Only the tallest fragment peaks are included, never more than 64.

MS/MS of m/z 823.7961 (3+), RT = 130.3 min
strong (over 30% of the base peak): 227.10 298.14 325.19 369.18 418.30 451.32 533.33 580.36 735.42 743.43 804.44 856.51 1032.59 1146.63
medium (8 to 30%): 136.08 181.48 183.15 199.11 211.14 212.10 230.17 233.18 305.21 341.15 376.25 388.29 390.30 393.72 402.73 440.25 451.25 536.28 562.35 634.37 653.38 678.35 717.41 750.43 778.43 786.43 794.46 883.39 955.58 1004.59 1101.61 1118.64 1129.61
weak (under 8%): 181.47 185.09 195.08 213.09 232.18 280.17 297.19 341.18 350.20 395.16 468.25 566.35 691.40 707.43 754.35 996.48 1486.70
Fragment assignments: y_1 (451.32); y_2 (580.36); y_3 (743.43); y_4 (856.51); y_5 (955.58); b_1 (418.30); b_2 (533.33); b_3 (634.37); b_4 (735.42); b_7 (1032.59); b_8 (1146.63); y_2-H2O (562.35); y_9-H2O 2+ (653.38); b_4-H2O (717.41); b_5-H2O (804.44); b_8-NH3 (1129.61); a_1 (390.30); a_4 (707.43); a_7 (1004.59); a_8 (1118.64); int PL-CO (183.15); int SP (185.09); int PE-CO (199.11); int PL (211.14); int NP (212.10); int PE (227.10); int PEA (298.14); int PLN (325.19); int NPE (341.15); int PEAA (369.18); int PEAAV (468.25); Imm-Y (136.08); intact tag (305.21)
Assignment: (tmtpro)-IDTTSPLNPEAAVLYEK(tmtpro)
P(correct): 0.99
Elemental formula: C99[13C]14H183N21[15N]4O35
Calculated mass: 2468.3660 Da
Error: +0.2 ppm
Share of listed intensity explained: 77%
Backbone bonds with an ion: 11 of 16
Source protein: AKT-interacting protein (Aktip, Q64362)
Protein positions: 188-204
Organism: Mus musculus
Precursor neutral mass: 2468.366 Da
Order taken from the database: S5-L7, P9-A12

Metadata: The study's record names Homo sapiens and Mus musculus. The study tests whether the enzyme PCMT1 forms the C-terminal cyclic imide degron recognised by cereblon (CRBN), and how PCMT1 and CRBN regulate substrates such as GLUL and PPA1. The deposited runs are high-pH fractions of one TMT-multiplexed proteome of hippocampus from wild-type and Crbn knockout mice, with 4 mice per genotype. Peptides were produced with trypsin as the protease. Precursors were fragmented using HCD; instrument: Orbitrap Eclipse.